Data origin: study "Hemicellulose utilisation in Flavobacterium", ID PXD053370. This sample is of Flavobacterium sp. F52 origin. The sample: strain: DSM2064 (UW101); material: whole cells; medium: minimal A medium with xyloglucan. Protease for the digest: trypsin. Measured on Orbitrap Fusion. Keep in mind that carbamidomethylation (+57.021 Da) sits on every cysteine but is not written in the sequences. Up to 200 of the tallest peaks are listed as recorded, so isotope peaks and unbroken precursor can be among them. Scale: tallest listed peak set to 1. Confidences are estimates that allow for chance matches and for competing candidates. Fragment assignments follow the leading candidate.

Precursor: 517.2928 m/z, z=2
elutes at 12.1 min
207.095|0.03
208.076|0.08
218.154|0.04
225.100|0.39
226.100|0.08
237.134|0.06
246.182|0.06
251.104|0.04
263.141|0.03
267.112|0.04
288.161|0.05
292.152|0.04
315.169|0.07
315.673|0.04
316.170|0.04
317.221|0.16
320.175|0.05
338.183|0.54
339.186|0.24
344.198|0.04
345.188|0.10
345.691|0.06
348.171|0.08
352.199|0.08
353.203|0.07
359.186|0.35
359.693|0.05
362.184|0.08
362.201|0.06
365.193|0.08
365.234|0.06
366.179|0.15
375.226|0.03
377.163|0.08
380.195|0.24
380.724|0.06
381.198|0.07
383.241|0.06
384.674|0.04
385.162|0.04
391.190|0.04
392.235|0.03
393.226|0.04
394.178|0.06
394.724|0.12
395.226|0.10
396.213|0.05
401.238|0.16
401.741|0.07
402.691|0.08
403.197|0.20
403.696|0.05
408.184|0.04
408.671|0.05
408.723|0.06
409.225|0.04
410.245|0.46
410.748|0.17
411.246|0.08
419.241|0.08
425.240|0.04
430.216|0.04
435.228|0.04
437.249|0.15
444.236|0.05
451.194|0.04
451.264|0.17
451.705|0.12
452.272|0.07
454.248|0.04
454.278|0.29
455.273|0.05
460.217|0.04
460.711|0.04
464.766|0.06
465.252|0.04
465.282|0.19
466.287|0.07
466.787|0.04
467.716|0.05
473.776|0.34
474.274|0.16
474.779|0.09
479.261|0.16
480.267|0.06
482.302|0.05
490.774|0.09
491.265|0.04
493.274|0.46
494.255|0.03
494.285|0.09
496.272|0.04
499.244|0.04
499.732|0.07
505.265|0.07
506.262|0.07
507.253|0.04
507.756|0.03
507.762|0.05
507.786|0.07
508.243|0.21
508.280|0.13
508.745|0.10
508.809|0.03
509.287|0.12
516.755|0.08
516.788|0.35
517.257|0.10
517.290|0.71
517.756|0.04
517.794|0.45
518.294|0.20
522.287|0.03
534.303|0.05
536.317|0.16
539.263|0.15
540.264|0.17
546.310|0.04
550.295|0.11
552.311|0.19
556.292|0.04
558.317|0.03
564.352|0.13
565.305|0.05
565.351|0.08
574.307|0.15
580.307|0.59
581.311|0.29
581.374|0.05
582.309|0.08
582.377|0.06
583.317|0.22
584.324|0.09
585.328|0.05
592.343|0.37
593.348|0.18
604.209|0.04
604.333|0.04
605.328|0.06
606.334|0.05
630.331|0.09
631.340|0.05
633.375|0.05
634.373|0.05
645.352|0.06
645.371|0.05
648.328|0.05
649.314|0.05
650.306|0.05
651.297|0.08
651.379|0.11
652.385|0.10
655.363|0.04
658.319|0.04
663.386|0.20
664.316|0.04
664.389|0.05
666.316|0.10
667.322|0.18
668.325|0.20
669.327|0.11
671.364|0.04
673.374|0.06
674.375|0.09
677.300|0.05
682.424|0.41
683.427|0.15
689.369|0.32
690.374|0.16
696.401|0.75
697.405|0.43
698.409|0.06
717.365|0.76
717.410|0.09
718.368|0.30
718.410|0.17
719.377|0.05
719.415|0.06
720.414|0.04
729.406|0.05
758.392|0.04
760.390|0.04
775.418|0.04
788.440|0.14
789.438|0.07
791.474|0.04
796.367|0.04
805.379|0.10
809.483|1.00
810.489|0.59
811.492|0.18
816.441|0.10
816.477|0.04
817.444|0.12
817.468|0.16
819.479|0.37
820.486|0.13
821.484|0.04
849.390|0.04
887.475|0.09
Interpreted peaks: y2 at 218.154, y3 at 317.221, y4 at 454.278, y5 at 583.317, y6 at 696.401, y7 at 809.483, y8^2+ at 473.776, b2 at 225.100, b3 at 338.183, b4 at 451.264, b5 at 580.307, b6 at 717.365, b6^2+ at 359.186, b7 at 816.441, b7^2+ at 408.723, b8 at 887.475, b8^2+ at 444.236, y4-NH3 at 437.249, y5-H2O at 565.305, y7-H2O at 791.474, y8-H2O^2+ at 464.766, b3-H2O at 320.175, b8-H2O^2+ at 435.228, a5 at 552.311, a6 at 689.369, a7 at 788.440, parent-H2O^2+ at 508.280, parent^2+ at 517.290, internal LEH-H2O at 362.184, internal EHV at 366.179, internal LEH at 380.195, internal LEHV at 479.261, internal HLLE at 493.274, b3 isotope at 339.186, internal LEH isotope at 381.198, b7^2+ isotope at 409.225, b4 isotope at 452.272, y8^2+ isotope at 474.274, y8^2+ 2nd isotope at 474.779, internal LEHV isotope at 480.267, parent^2+ isotope at 517.794, parent^2+ 2nd isotope at 518.294, b5 isotope at 581.311, b5 2nd isotope at 582.309, y5 isotope at 584.324, y5 2nd isotope at 585.328, a6 isotope at 690.374, y6 isotope at 697.405, y6 2nd isotope at 698.409, b6 isotope at 718.368, b6 2nd isotope at 719.377, a7 isotope at 789.438, y7 isotope at 810.489, y7 2nd isotope at 811.492
Likeliest peptide: SHLLEHVAK
ID confidence: 0.99
PTMs: none; Elemental formula: C46H76N14O13; Backbone bonds with an ion: 8 of 8; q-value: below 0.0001; Neutral mass: 1032.571 Da